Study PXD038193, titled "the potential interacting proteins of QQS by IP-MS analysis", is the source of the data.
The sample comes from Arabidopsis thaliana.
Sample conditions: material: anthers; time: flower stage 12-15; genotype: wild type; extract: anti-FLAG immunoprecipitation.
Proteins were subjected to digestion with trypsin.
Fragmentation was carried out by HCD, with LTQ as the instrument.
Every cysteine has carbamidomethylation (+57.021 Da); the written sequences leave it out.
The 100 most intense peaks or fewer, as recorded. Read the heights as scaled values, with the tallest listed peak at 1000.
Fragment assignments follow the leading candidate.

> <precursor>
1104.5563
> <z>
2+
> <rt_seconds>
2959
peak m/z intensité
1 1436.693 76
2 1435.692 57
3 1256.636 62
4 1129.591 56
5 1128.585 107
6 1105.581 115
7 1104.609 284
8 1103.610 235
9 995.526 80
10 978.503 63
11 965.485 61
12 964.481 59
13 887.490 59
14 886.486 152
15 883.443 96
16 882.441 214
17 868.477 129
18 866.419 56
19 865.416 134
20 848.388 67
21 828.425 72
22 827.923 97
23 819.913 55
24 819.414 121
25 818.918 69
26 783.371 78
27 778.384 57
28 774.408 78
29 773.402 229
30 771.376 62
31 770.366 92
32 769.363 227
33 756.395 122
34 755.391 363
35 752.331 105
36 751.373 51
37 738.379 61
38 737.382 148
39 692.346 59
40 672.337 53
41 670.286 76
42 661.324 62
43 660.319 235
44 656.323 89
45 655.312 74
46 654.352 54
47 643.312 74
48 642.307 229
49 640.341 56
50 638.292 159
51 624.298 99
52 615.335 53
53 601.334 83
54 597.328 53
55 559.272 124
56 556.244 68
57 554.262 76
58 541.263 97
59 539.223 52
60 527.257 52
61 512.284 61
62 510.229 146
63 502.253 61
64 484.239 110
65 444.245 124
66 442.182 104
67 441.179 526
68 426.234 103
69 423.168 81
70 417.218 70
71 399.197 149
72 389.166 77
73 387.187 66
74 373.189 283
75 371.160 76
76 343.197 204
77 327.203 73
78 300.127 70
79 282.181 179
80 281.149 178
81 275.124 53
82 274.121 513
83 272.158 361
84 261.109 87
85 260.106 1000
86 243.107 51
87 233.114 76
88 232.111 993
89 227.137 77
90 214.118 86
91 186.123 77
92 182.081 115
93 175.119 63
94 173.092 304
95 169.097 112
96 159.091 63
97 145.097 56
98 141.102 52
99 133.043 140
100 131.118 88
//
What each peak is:
182.081 → y1
281.149 → y2
441.179 → y3
554.262 → y4
1435.692 → y12
173.092 → b2
272.158 → b3
343.197 → b4
444.245 → b5
559.272 → b6
660.319 → b7
773.402 → b8
886.486 → b9
1128.585 → b11
1256.636 → b12
423.168 → y3-H2O
426.234 → b5-H2O
541.263 → b6-H2O
642.307 → b7-H2O
755.391 → b8-H2O
868.477 → b9-H2O
145.097 → a2
300.127 → GQN internal
327.203 → NVI internal
373.189 → VIC internal
387.187 → VATD internal
389.166 → ATDT internal
399.197 → GQNV internal
133.043 → C(cam) immonium
442.182 → y3 isotope
643.312 → b7-H2O isotope
661.324 → b7 isotope
756.395 → b8-H2O isotope
774.408 → b8 isotope
887.490 → b9 isotope
1129.591 → b11 isotope
1436.693 → y12 isotope
Matches: {"TAVATDTILNQQGQNVICVY": "confident"}
Modifications: only the fixed ones; Chemical formula: C94H154N26O33S; Theoretical neutral mass: 2207.0892 Da; Precursor error: +4.0 ppm; Matched intensity: 41%; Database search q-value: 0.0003; Protein match: ATP synthase subunit alpha, chloroplastic (atpA, P56757); Organism: Arabidopsis thaliana; Neutral mass: 2207.098 Da; Order taken from the database: T1-A2, N10-Q11, G13-V16